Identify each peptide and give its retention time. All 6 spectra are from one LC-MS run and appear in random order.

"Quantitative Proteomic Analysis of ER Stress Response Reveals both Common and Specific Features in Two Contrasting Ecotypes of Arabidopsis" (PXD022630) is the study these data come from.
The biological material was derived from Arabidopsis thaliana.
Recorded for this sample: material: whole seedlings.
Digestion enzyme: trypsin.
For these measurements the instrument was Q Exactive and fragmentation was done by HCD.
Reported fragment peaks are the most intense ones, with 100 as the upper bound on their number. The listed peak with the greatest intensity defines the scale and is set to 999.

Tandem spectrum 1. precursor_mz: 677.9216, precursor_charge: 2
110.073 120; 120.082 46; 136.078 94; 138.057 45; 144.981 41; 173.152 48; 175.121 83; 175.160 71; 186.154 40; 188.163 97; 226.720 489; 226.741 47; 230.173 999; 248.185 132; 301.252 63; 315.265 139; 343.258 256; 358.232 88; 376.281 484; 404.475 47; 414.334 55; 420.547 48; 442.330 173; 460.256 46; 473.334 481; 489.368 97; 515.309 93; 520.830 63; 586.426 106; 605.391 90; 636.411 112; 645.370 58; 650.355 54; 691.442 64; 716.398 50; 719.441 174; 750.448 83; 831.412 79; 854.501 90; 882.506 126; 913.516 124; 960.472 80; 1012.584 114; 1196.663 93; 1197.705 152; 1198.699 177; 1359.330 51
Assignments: {"376.281": "y1", "473.334": "y2", "750.448": "y4", "913.516": "y5", "1012.584": "y6", "343.258": "b1", "442.330": "b2", "605.391": "b3", "719.441": "b4", "882.506": "b5", "315.265": "a1", "414.334": "a2", "691.442": "a4", "854.501": "a5", "136.078": "immonium Y", "230.173": "intact tag"}
Match: (tmt)-IVYNYPK(tmt)
Confidence: almost certain
tR = 22.3 min

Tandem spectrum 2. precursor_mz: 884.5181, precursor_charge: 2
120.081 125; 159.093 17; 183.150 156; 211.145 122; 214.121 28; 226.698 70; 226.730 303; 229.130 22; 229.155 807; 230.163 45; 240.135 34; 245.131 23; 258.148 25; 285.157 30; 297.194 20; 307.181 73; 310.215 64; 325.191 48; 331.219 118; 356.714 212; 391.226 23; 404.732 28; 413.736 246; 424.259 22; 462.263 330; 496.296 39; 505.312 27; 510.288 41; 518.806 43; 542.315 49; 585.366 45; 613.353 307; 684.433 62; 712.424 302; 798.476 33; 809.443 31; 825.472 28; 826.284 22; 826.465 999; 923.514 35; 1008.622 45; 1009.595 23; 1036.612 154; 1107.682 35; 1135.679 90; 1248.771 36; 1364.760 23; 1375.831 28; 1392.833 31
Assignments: {"229.155": "y2", "331.219": "b1", "542.315": "b3", "613.353": "b4", "712.424": "b5", "826.465": "b6", "923.514": "b7", "1036.612": "b8", "1135.679": "b9", "1248.771": "b10", "1392.833": "b12", "211.145": "y2-H2O", "809.443": "b6-NH3", "585.366": "a4", "684.433": "a5", "798.476": "a6", "1008.622": "a8", "1107.682": "a9", "214.121": "int(VN)", "240.135": "int(LGS-H2O)", "245.131": "int(FP)", "258.148": "int(LGS)", "285.157": "int(NAV)", "310.215": "int(PLV)", "325.191": "int(NPL)", "424.259": "int(VNPL)", "120.081": "immonium F", "230.163": "y2 isotope"}
Match: (tmt)-TPNAVNPLVLGSFPL
Confidence: highly likely
tR = 58.0 min

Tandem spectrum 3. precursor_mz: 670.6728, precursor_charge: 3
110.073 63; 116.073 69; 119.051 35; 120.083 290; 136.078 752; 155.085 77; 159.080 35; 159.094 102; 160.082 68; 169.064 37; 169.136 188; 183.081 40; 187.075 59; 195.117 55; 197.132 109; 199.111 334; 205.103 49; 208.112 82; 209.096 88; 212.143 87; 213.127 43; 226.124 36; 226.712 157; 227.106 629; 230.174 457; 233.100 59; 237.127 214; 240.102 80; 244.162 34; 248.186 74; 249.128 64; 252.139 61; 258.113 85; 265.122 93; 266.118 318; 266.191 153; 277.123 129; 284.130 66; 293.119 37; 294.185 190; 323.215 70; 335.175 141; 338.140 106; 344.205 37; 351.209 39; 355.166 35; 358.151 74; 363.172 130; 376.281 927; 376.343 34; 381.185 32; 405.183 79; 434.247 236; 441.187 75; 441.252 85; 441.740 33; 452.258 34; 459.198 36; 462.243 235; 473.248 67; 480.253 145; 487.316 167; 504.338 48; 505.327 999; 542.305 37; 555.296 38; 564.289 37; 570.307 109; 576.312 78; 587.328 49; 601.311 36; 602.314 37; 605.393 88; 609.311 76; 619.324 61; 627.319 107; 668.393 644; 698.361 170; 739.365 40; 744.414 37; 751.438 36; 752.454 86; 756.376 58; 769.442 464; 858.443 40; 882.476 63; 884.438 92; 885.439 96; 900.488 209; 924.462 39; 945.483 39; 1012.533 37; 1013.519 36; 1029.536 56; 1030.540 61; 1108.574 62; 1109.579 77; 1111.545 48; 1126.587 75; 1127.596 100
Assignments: {"376.281": "y1", "505.327": "y2", "668.393": "y3", "769.442": "y4", "900.488": "y5", "1029.536": "y6", "1126.587": "y7", "187.075": "b2", "284.130": "b3", "381.185": "b4", "480.253": "b5", "627.319": "b6", "756.376": "b7", "884.438": "b8", "487.316": "y2-H2O", "244.162": "y2-H2O^2+", "751.438": "y4-H2O", "882.476": "y5-H2O", "441.740": "y5-H2O^2+", "1108.574": "y7-H2O", "1109.579": "y7-NH3", "619.324": "y8-NH3^2+", "169.064": "b2-H2O", "266.118": "b3-H2O", "363.172": "b4-H2O", "462.243": "b5-H2O", "609.311": "b6-H2O", "159.080": "a2", "452.258": "a5", "155.085": "int(GP)", "169.136": "int(PV-CO)", "195.117": "int(PP)", "197.132": "int(PV)", "199.111": "int(PE-CO)", "205.103": "int(MT-CO)", "209.096": "int(PE-H2O)", "226.124": "int(QP)", "227.106": "int(PE)", "233.100": "int(MT)", "237.127": "int(TY-CO)", "240.102": "int(EQ-H2O)", "249.128": "int(FE-CO)", "252.139": "int(GPP)", "258.113": "int(EQ)", "265.122": "int(TY)", "277.123": "int(FE)", "293.119": "int(YE)", "294.185": "int(PPV)", "344.205": "int(PVF)", "351.209": "int(GPPV)", "355.166": "int(EQP)", "358.151": "int(PEM)", "405.183": "int(FEQ)", "441.252": "int(PPVF)", "459.198": "int(PEMT)", "473.248": "int(PVFE)", "570.307": "int(PPVFE)", "601.311": "int(PVFEQ)", "698.361": "int(PPVFEQ)", "120.083": "immonium F", "136.078": "immonium Y", "230.174": "intact tag", "885.439": "b8 isotope", "1030.540": "y6 isotope", "1127.596": "y7 isotope"}
Match: EGPPVFEQPEMTYEK(tmt)
Confidence: almost certain
tR = 27.0 min

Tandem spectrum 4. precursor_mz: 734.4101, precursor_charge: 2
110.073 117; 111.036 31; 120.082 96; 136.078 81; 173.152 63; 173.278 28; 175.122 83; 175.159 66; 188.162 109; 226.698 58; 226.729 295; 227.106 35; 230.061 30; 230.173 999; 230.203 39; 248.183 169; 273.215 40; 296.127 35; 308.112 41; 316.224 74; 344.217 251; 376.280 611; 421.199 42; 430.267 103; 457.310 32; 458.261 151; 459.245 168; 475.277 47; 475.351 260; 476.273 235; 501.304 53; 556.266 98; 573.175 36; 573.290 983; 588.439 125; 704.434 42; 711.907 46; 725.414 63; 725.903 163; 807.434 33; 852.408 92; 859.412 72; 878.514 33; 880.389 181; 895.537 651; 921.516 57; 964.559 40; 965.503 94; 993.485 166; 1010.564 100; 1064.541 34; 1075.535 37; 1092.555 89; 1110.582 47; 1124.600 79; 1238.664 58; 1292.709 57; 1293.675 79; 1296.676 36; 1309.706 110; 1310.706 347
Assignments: {"376.280": "y1", "475.351": "y2", "588.439": "y3", "895.537": "y5", "1010.564": "y6", "1124.600": "y7", "344.217": "b1", "458.261": "b2", "573.290": "b3", "880.389": "b5", "993.485": "b6", "1092.555": "b7", "878.514": "y5-NH3", "556.266": "b3-NH3", "1075.535": "b7-NH3", "316.224": "a1", "430.267": "a2", "852.408": "a5", "1064.541": "a7", "725.414": "prec-H2O^2+", "725.903": "prec-NH3^2+", "308.112": "int(C(cam)F)", "421.199": "int(C(cam)FL)", "120.082": "immonium F", "230.173": "intact tag"}
Match: (tmt)-NNN(deam)C(cam)FLVK(tmt)
Confidence: almost certain
tR = 22.4 min

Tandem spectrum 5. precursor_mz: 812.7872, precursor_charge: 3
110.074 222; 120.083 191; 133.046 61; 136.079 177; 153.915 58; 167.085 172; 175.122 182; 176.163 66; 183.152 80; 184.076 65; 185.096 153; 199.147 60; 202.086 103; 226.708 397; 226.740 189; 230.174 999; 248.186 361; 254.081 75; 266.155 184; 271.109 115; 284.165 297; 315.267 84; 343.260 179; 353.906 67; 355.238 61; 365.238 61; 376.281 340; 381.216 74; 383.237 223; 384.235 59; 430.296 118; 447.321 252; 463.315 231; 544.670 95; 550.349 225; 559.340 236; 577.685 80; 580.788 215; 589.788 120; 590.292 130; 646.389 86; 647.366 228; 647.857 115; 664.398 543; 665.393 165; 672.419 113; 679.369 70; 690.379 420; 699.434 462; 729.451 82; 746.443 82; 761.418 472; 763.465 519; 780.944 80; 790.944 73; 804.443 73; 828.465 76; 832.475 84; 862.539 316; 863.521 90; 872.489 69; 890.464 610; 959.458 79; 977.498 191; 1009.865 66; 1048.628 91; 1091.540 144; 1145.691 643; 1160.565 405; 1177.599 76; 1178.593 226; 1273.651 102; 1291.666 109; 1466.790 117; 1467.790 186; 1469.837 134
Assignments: {"376.281": "y1", "463.315": "y2", "550.349": "y3", "664.398": "y4", "763.465": "y5", "862.539": "y6", "1048.628": "y8", "1145.691": "y9", "430.296": "b2", "559.340": "b3", "690.379": "b4", "761.418": "b5", "890.464": "b6", "977.498": "b7", "1091.540": "b8", "1291.666": "b10", "646.389": "y4-H2O", "647.366": "y4-NH3", "746.443": "y5-NH3", "1160.565": "b9-H2O", "1273.651": "b10-H2O", "167.085": "int(PS-H2O)", "184.076": "int(SN-H2O)", "185.096": "int(PS)", "199.147": "int(VV)", "202.086": "int(SN)", "266.155": "int(PSV-H2O)", "284.165": "int(PSV)", "383.237": "int(PSVV)", "230.174": "intact tag", "384.235": "int(PSVV) isotope", "665.393": "y4 isotope"}
Match: (tmt)-SIEMAESNSIPSVVVNSSK(tmt)
Confidence: almost certain
tR = 32.5 min

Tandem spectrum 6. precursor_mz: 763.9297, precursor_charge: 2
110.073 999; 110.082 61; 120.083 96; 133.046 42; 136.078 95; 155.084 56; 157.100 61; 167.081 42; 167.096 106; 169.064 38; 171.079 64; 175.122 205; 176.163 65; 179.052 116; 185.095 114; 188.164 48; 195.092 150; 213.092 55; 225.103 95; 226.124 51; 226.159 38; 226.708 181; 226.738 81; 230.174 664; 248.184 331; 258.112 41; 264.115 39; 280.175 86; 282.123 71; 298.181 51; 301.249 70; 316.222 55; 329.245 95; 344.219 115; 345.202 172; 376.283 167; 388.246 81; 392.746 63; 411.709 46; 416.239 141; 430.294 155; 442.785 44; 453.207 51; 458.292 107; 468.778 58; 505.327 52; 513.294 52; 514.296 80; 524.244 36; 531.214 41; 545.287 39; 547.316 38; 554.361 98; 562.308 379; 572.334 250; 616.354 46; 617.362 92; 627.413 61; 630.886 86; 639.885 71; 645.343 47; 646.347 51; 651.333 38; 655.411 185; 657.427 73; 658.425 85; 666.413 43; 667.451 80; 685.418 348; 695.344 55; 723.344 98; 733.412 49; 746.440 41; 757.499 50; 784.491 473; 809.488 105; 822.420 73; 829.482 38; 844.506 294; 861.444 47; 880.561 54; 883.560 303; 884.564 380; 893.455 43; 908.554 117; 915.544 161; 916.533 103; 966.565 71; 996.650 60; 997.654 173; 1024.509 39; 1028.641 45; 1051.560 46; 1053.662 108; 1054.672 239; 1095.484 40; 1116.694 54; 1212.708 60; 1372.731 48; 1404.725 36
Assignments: {"179.052": "y1", "531.214": "y5", "329.245": "b1", "458.292": "b2", "572.334": "b3", "685.418": "b4", "784.491": "b5", "883.560": "b6", "996.650": "b7", "1053.662": "b8", "1051.560": "y10-H2O", "301.249": "a1", "430.294": "a2", "657.427": "a4", "264.115": "int(GHS-H2O)", "282.123": "int(GHS)", "110.073": "immonium H", "133.046": "immonium C(cam)", "230.174": "intact tag"}
Match: (tmt)-VENIVVIGHSAC(cam)
Confidence: almost certain
tR = 26.9 min